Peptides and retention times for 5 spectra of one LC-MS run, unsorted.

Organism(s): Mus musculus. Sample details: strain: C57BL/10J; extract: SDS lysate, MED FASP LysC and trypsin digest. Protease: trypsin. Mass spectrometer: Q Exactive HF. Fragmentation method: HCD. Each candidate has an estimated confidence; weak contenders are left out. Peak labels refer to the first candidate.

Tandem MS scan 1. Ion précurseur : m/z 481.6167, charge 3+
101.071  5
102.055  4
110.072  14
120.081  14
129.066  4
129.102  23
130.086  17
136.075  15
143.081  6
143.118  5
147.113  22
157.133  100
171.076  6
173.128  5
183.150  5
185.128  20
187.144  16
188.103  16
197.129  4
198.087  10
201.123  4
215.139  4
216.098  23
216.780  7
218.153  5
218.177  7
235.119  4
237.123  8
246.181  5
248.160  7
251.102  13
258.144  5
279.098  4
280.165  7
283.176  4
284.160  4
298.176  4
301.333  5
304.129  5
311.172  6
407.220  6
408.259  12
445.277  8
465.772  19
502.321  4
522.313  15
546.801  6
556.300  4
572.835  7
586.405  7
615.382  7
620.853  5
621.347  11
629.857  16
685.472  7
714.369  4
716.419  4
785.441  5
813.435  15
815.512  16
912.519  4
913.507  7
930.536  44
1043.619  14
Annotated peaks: a_2 (157.133); y_8 (930.536); y_1-H2O (129.102); int. NT (216.098); y_1 (147.113); b_2 (185.128); y_8²⁺ (465.772); y_1-NH3 (130.086); int. NT-CO (188.103); y_11²⁺ (629.857); y_7 (815.512); int. TL-CO (187.144); y_9²⁺ (522.313); y_9 (1043.619); y_7²⁺ (408.259); y_11-NH3²⁺ (621.347); int. NT-H2O (198.087); y_8-NH3 (913.507); y_10²⁺ (572.835); y_2 (248.160); Q immonium (101.071); y_11-H2O²⁺ (620.853); int. TL (215.139); y_8-H2O (912.519); int. TL-H2O (197.129)
Plausible peptides:
* AINTLN[Deamidated]GLRLQTK | 99%
Retention time: 59.7 min

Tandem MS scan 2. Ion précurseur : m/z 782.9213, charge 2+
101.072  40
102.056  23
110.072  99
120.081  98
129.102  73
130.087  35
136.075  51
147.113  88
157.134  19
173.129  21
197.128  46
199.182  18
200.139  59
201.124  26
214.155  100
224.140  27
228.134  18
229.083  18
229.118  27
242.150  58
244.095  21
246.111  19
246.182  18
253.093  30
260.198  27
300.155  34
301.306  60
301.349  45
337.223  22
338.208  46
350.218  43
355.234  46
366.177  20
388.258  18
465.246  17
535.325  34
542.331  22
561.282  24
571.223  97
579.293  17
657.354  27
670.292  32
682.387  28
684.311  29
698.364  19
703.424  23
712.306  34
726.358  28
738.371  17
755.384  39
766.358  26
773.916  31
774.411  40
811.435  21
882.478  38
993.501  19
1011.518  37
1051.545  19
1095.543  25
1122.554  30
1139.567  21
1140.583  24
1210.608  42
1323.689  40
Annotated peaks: a_2 (214.155); F immonium (120.081); y_1 (147.113); y_1-H2O (129.102); b_2 (242.150); b_3-NH3 (338.208); b_3 (355.234); y_10 (1210.608); a_1 (101.072); y_11 (1323.689); precursor-NH3²⁺ (774.411); y_7 (882.478); y_8 (1011.518); y_1-NH3 (130.087); y_4 (535.325); precursor-H2O²⁺ (773.916); y_9-NH3 (1122.554); y_5 (682.387); y_2 (260.198); b_2-H2O (224.140); y_9-H2O²⁺ (561.282); E immonium (102.056); b_3-H2O (337.223); y_9 (1139.567); y_6 (811.435); y_8-H2O (993.501); y_3 (388.258)
Plausible peptides:
* QLLAQEAEFFQLK | 99%
Retention time: 100.5 min

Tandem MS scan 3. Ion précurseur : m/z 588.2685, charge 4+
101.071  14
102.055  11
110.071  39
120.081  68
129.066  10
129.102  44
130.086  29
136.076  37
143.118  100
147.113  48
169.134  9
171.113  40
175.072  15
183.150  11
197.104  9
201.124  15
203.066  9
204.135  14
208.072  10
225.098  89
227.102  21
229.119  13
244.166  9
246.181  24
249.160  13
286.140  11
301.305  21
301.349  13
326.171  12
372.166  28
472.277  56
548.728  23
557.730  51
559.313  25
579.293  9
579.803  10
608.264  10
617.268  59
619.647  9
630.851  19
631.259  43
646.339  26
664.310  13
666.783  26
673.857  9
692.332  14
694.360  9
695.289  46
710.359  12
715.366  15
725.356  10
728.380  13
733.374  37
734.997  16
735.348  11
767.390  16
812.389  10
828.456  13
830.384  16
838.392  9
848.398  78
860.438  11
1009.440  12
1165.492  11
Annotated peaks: int. GI-CO (143.118); b_2 (225.098); y_8 (848.398); F immonium (120.081); y_4 (472.277); b_11²⁺ (557.730); y_1 (147.113); b_14²⁺ (695.289); y_1-H2O (129.102); b_12²⁺ (631.259); int. GI (171.113); H immonium (110.071); y_7 (733.374); y_1-NH3 (130.086); b_3 (372.166); y_6 (646.339); b_13²⁺ (666.783); y_5 (559.313); y_2 (246.181); b_11-H2O²⁺ (548.728); int. PE (227.102); y_8-H2O (830.384); y_7-H2O (715.366); int. SS (175.072); int. ID-CO (201.124); int. AG-CO (101.071); int. ID (229.119); int. PEV (326.171); E immonium (102.055); int. GID (286.140); int. AG (129.066); int. DS (203.066); a_2 (197.104)
Plausible peptides:
* SHFAMMHGGTGFAGIDSSSPEVK | 99%
Retention time: 62.9 min

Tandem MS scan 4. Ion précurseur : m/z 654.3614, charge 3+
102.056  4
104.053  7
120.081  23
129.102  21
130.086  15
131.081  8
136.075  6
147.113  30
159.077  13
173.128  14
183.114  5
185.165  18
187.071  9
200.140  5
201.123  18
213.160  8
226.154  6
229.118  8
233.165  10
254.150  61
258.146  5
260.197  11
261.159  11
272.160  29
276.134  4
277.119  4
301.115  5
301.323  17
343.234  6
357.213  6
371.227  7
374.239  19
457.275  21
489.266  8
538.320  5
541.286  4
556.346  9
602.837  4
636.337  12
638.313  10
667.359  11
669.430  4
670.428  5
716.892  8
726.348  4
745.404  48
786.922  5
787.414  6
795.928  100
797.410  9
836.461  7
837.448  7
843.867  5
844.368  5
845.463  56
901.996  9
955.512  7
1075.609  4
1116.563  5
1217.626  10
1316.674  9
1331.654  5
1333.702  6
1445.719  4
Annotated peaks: y_14²⁺ (795.928); b_3-H2O (254.150); y_15²⁺ (845.463); y_13²⁺ (745.404); y_1 (147.113); b_3 (272.160); F immonium (120.081); y_1-H2O (129.102); y_3 (374.239); int. IV-CO (185.165); int. SI (201.123); y_1-NH3 (130.086); int. SI-CO (173.128); b_2 (159.077); y_5 (636.337); y_2 (260.197); int. IF (261.159); y_11²⁺ (667.359); int. IF-CO (233.165); y_11-NH3 (1316.674); y_16²⁺ (901.996); int. EG (187.071); y_12²⁺ (716.892); int. IV (213.160); int. VE (229.118); y_4 (489.266); a_2 (131.081); y_15-H2O²⁺ (836.461); b_4 (371.227); a_4 (343.234); y_11 (1333.702); y_14-NH3²⁺ (787.414); y_3-NH3 (357.213); y_9²⁺ (538.320); int. VTG (258.146); y_14-H2O²⁺ (786.922); int. SI-H2O (183.114); y_10²⁺ (602.837); E immonium (102.056); b_11-H2O²⁺ (541.286)
Plausible peptides:
* ASIVTGVEEGRLIFDNLK | 99%
Retention time: 97.2 min

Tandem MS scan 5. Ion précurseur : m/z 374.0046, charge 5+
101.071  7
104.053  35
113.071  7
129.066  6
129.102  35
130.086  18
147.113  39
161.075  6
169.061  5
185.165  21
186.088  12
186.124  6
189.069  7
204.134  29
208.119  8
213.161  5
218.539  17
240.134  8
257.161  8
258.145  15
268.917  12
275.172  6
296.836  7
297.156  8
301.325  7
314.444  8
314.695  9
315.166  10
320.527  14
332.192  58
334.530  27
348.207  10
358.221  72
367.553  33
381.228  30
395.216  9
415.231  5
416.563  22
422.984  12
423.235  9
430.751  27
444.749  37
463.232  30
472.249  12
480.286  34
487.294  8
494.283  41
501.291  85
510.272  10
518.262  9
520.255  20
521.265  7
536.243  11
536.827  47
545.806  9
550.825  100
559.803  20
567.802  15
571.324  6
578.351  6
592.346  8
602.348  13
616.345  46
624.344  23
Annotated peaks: b_10²⁺ (550.825); b_9²⁺ (501.291); y_3 (332.192); y_1 (147.113); y_1-H2O (129.102); M immonium (104.053); b_10³⁺ (367.553); y_4 (463.232); b_9³⁺ (334.530); b_11²⁺ (624.344); b_11³⁺ (416.563); a_2 (185.165); y_5 (520.255); y_1-NH3 (130.086); y_2-NH3 (258.145); int. QG (186.088); y_3-NH3 (315.166); y_2-H2O (257.161); Q immonium (101.071); int. GM (189.069); y_2 (275.172); int. GM-CO (161.075); b_2 (213.161)
Plausible peptides:
* IVGRPRHQGVM[Oxidation]VGMGQK | 98%
Retention time: 26.4 min